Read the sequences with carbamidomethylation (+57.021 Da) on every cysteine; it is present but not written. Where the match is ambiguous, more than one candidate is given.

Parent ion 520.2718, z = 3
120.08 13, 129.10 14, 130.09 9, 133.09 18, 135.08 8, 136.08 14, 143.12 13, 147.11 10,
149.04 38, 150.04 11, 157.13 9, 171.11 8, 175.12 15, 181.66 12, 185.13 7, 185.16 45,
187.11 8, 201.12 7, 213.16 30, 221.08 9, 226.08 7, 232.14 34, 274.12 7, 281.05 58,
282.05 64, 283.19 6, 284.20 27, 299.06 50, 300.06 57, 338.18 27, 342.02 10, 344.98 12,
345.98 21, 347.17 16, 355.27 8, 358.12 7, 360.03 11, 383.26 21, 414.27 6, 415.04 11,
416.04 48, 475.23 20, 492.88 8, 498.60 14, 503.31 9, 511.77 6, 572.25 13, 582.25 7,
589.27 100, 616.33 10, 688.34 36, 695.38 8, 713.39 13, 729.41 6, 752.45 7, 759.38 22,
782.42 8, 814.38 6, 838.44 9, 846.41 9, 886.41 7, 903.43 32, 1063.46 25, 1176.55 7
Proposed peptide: VLAVICGSAVNQDGR 0.99
Mass error: +0.2 ppm; Explained intensity: 44%; Cleavages seen: 13 of 14; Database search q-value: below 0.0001; Source protein: Phenolphthiocerol/phthiocerol polyketide synthase subunit A (ppsA, P9WQE7); Position in protein: 358-372; Organism: Mycobacterium tuberculosis
Annotated peaks: {"589.27": "y5", "185.16": "a2", "688.34": "y6", "232.14": "y2", "903.43": "y9", "213.16": "b2", "284.20": "b3", "1063.46": "y10", "759.38": "y7", "383.26": "b4", "475.23": "y4", "347.17": "y3", "175.12": "y1", "143.12": "internal-AV-28", "572.25": "y5-17", "157.13": "internal-LA-28", "846.41": "y8", "782.42": "b8-18", "171.11": "internal-AV", "355.27": "a4", "185.13": "internal-LA", "886.41": "y9-17", "274.12": "internal-IC", "1176.55": "y11"}

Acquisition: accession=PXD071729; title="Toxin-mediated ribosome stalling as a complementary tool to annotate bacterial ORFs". The sample originates from Mycobacterium tuberculosis H37Rv. Protein digestion was performed with trypsin. Instrument of acquisition: Orbitrap Eclipse.